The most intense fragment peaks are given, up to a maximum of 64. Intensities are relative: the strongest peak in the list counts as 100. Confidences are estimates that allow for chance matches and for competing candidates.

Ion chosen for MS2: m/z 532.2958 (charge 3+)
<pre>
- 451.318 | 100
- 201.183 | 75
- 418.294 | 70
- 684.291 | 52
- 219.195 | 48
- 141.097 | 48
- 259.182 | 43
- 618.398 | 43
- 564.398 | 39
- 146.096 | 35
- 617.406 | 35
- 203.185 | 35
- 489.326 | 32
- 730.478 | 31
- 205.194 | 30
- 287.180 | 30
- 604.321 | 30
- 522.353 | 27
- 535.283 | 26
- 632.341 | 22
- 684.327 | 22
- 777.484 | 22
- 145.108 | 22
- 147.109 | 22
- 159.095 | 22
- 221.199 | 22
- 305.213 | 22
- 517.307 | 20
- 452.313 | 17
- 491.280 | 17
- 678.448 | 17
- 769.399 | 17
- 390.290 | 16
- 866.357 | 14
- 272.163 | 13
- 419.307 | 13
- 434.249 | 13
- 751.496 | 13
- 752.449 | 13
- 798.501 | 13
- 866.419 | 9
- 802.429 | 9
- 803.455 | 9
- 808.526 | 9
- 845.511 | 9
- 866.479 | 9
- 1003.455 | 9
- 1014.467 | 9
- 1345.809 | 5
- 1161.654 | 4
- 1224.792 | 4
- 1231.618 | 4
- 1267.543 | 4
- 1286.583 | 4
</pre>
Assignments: 451.32 is y1 +K[iTRAQ8plex]; 564.40 is y2 +I; 798.50 is y4 +SF; 1161.65 is y7 +TC[Methylthio]I; 434.25 is b1 +[iTRAQ8plex]-E; 684.29 is b3 +TC[Methylthio]; 866.42 is b5-H2O; 305.21 is whole tag
Best candidate: [iTRAQ8plex]-ETC[Methylthio]ISFIK[iTRAQ8plex] (fairly confident, 95%)
PTMs: an iTRAQ 8-plex tag on the N-terminus, methylthio (MMTS) blocking on C3 and an iTRAQ 8-plex tag on K8
Error: -4.0 ppm
Share of listed intensity explained: 19%
Species: Homo sapiens
Precursor neutral mass: 1593.866 Da
Order not fixed by the main ion series: T2-C3, S5-F6

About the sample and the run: Organism: Homo sapiens. Sample conditions: strain: Calu-3; material: cells. Digestion protease: trypsin. Spectra were acquired on TripleTOF 5600.